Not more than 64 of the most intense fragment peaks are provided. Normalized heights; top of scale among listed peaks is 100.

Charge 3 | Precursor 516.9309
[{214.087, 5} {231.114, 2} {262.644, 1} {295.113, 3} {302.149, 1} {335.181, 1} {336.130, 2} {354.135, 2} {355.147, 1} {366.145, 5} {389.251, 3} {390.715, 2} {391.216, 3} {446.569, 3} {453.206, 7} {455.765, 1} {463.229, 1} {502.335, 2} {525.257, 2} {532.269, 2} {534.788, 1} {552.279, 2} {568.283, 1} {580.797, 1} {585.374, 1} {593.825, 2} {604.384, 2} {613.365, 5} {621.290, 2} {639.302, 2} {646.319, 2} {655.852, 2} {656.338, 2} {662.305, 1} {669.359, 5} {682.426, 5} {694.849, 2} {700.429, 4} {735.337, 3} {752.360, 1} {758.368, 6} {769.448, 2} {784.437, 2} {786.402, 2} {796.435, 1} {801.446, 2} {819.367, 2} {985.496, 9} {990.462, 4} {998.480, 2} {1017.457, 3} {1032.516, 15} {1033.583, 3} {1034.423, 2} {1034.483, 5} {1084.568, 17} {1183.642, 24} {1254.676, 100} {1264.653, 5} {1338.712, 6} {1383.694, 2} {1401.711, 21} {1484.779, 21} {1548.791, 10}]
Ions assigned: y4 = 532.27 | y6 +PE = 758.37 | y8 +AR = 985.50 | y9 +V = 1084.57 | y10 +V = 1183.64 | y11 +A = 1254.68 | y12 +M[+15.9949] = 1401.71 | b2 +FM[+15.9949] = 295.11 | b3 +A = 366.15 | y12-H2O = 1383.69 | b2-CH4SO = 231.11 | b3-CH4SO = 302.15
Best match: FM[+15.9949]AVVARPEEIDR
Reliability: 99%
Mods: oxidation on M2
Formula: C67H109N19O21S
Monoisotopic mass: 1547.7766 Da
Matched intensity: 53%
Bond coverage: 7 of 12
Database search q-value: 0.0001

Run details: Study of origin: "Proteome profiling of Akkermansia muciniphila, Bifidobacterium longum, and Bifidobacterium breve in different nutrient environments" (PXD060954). Sample origin: Akkermansia muciniphila ATCC BAA-835. Conditions of this sample: strain: ATCC BAA-835; treatment: monoculture; medium: BHI base medium; material: cell pellet; time: 24 h. Enzyme: trypsin. Acquisition instrument: timsTOF Pro.